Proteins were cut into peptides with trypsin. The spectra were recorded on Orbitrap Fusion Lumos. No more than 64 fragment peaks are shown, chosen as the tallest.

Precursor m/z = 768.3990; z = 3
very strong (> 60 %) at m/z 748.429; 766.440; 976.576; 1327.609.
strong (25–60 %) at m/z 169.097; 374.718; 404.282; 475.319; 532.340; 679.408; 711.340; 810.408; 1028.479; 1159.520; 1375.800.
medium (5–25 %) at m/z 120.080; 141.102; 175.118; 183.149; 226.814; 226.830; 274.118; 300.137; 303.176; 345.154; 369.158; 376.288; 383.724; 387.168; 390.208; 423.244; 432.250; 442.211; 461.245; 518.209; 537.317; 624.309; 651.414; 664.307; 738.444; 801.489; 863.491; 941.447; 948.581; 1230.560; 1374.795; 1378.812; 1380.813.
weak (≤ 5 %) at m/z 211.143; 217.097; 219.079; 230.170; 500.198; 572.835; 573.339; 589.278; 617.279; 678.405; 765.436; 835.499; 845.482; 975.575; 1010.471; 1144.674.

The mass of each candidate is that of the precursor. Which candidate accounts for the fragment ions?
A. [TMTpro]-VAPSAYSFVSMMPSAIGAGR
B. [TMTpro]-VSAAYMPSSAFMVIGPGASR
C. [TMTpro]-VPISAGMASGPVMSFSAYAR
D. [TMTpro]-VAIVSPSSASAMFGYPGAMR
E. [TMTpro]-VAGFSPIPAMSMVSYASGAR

Best fit: E

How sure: 0.99
Fragment ions:
766.440 → b5
748.429 → b5-H2O
1327.609 → y13
976.576 → b7
711.340 → y7
1028.479 → y10
810.408 → y8
679.408 → b4
532.340 → b3
169.097 → int(PA)
404.282 → b1
1159.520 → y11
475.319 → b2
941.447 → y9
1230.560 → y12
387.168 → int(PAMS)
948.581 → a7
624.309 → y6
141.102 → int(PA-CO)
300.137 → int(PAM)
461.245 → y5
651.414 → a4
390.208 → y4
183.149 → int(PI-CO)
738.444 → a5
175.118 → y1
120.080 → imm. F
376.288 → a1
518.209 → int(PAMSM)
303.176 → y3
863.491 → b6
664.307 → y13++
617.279 → int(PAMSMV)
845.482 → b6-H2O
211.143 → int(PI)
1144.674 → b9
219.079 → int(MS)
1010.471 → y10-H2O
835.499 → a6